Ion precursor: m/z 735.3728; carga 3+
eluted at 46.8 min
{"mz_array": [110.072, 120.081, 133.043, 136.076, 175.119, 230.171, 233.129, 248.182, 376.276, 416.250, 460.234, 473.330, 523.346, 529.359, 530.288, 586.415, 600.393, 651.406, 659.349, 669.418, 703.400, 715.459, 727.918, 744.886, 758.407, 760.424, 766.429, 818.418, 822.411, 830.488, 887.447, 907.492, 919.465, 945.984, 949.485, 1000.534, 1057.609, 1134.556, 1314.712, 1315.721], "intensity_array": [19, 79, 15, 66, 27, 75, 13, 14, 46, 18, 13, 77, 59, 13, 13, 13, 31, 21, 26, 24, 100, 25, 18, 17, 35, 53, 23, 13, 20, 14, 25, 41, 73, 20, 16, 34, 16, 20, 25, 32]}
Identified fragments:
175.119  y1 +R
659.349  y6
822.411  y7 +Y
919.465  y8 +P
460.234  y8++
1134.556  y11 +GGT
529.359  b3 +[TMT6plex]-LSV
600.393  b4 +A
760.424  b5 +C[Carbamidomethyl]
907.492  b6 +F
120.081  imm F
133.043  imm C(cam)
136.076  imm Y
230.171  whole tag
Suggested sequence: [TMT6plex]-LSVAC[Carbamidomethyl]FYGGTPYGGQIER
Match confidence: near certain, 99%
Formula: C96[13C]4H151N24[15N]O29S; Error: +1.4 ppm; Explained intensity: 43%; Observed mass: 2203.097 Da; Stretches of unproven order: L1-V3, G8-T10, G13-E17

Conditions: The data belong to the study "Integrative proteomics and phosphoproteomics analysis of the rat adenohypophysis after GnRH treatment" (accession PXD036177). Source organism: Rattus norvegicus. Sample details: material: adenohypophysis; multiplexed conditions: negative control and GnRH (gonadorelin) treated. Protease: trypsin. Note that the data were acquired on Q Exactive HF with HCD fragmentation.